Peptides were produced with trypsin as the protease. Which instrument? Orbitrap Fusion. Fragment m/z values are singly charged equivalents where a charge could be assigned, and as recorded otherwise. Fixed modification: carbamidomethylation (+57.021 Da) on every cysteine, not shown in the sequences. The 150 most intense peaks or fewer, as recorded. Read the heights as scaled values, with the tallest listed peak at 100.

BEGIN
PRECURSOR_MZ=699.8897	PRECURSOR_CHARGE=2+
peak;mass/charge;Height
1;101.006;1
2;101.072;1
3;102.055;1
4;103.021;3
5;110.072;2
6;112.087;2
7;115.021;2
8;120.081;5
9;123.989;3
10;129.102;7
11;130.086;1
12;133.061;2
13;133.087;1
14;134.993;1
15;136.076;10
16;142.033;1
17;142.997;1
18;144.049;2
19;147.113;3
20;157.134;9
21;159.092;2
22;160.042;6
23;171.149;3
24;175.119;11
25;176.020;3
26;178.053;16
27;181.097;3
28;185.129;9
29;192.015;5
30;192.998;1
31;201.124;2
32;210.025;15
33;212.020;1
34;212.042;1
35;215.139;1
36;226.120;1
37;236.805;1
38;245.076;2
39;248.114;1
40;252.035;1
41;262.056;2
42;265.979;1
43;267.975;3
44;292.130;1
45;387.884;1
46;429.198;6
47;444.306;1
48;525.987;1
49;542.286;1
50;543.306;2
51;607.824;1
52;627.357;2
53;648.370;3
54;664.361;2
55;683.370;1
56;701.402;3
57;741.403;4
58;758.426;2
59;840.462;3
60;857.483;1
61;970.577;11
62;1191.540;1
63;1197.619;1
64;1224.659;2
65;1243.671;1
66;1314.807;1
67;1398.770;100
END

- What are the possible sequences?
  ALEDIVNAEIRR, probability 0.99

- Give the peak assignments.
  1398.770 precursor+; 970.577 y8+; 175.119 y1+; 185.129 b2+; 157.134 a2+; 429.198 b4+; 741.403 y6-NH3+; 840.462 y7-NH3+; 758.426 y6+; 112.087 Imm-R-NH3; 543.306 y9++; 627.357 y5-NH3+; 1224.659 b11+; 607.824 y10++; 102.055 Imm-E; 444.306 y3+; 1197.619 y10-NH3+; 542.286 b5+

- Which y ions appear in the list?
  y1, y3, y6, y8, y9 and y10.

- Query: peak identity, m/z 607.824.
  The ion y10++ gives the peak at m/z 607.824; it corresponds to the last 10 residues (EDIVNAEIRR), charge 2+.

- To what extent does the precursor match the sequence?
  The calculated value is m/z 699.8886, and the resulting error is +1.6 ppm.

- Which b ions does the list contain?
  b2, b4, b5 and b11.